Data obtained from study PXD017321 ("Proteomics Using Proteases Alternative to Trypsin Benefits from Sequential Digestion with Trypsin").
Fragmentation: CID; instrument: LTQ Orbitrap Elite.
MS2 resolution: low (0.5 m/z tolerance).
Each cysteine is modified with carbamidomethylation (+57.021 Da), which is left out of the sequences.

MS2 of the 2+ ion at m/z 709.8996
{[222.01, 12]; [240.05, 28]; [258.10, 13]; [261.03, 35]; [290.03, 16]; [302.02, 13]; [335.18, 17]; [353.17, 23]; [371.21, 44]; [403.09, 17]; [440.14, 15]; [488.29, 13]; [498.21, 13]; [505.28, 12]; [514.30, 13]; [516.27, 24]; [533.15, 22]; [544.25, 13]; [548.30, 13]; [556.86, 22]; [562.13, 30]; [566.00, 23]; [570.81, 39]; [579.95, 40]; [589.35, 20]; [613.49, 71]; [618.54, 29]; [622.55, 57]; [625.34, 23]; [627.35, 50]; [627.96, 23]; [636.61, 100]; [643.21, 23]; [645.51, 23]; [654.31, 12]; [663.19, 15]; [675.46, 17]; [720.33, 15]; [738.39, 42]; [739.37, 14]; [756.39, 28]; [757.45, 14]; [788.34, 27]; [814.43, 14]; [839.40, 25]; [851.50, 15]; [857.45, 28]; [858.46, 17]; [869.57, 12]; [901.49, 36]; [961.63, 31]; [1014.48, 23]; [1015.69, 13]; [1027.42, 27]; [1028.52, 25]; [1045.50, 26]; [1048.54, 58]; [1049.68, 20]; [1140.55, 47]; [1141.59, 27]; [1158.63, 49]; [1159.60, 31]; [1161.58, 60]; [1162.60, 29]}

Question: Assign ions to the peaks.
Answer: 261.03 y2 +LE, 505.28 y4 +ML, 562.13 y5 +G, 663.19 y6 +T, 961.63 y9 +GKI, 1048.54 y10 +S, 1161.58 y11 +L, 645.51 y12^2 +K, 258.10 b2 +EK, 371.21 b3 +L, 643.21 b6 +SGK, 756.39 b7 +I, 857.45 b8 +T, 1045.50 b10 +GM, 1158.63 b11 +L, 579.95 b11^2, 544.25 y5-H2O, 240.05 b2-H2O, 353.17 b3-H2O, 440.14 b4-H2O, 498.21 b5-NH3, 625.34 b6-H2O, 738.39 b7-H2O, 839.40 b8-H2O, 1027.42 b10-H2O, 1140.55 b11-H2O, 636.61 b12^2 or y12-H2O^2, 757.45 b7 iso1, 858.46 b8 iso1, 1049.68 y10 iso1, 1159.60 b11 iso1, 1162.60 y11 iso1

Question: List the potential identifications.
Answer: EKLSGKITGMLLE
Posterior probability: 0.99